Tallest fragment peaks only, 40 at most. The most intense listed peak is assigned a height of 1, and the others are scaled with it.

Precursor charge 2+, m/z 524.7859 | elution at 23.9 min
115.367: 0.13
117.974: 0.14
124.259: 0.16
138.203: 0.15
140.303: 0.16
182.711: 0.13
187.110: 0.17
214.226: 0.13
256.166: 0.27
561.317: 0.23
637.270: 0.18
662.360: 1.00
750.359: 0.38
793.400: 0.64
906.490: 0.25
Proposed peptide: AALMTAAIMR
Posterior probability: 0.90
Mods: none; Theoretical neutral mass: 1047.5569 Da; Error: +0.3 ppm; Cleavages seen: 4 of 9; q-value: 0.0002; Protein match: Dihydropteroate synthase (folP, A0A4P9C8Y3); Location: 258-267
Matched peaks:
- 256.166: b3
- 561.317: y5
- 662.360: y6
- 793.400: y7
- 906.490: y8

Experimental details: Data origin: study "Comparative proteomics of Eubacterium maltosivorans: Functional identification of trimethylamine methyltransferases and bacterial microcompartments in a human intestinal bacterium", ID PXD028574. Sample from Eubacterium maltosivorans. Recorded for this sample: material: cells; medium: basal medium with 2.5 g/L peptone and 2.5 g/L yeast extract; time: late exponential phase. The proteins had been digested by trypsin. Tandem mass spectra were obtained on Orbitrap Exploris 480 by means of HCD fragmentation.